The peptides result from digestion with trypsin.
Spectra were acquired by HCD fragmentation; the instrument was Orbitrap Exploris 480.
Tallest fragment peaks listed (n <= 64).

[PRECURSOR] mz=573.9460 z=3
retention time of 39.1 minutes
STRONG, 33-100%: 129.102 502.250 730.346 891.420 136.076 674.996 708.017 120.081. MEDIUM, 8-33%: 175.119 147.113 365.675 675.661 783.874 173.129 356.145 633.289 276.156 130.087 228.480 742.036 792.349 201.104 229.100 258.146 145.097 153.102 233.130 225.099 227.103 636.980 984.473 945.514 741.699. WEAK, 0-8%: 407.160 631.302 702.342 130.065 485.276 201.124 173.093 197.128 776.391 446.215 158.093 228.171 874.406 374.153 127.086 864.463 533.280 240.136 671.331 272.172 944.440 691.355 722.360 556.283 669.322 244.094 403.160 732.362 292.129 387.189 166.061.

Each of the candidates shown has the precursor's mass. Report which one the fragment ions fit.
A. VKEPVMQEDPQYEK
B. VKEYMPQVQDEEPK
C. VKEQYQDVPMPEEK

Selected: C, VKEQYQDVPMPEEK.

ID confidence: high
Fragment matches: 129.10 -> y1-H2O | 502.25 -> y4 | 730.35 -> y6 | 891.42 -> b7 | 136.08 -> immonium Y | 147.11 -> y1 | 365.68 -> y6²⁺ | 356.15 -> int(PEE) | 633.29 -> y5 | 276.16 -> y2 | 130.09 -> y1-NH3 | 201.10 -> int(PM-CO) | 229.10 -> int(PM) | 258.15 -> y2-H2O | 227.10 -> int(PE) | 631.30 -> b5-NH3 | 130.07 -> y2-NH3²⁺ | 485.28 -> b4 | 197.13 -> int(VP) | 776.39 -> b6 | 446.22 -> b7²⁺ | 228.17 -> b2 | 944.44 -> y8 | 244.09 -> int(QD) | 292.13 -> int(QY) | 387.19 -> y3-H2O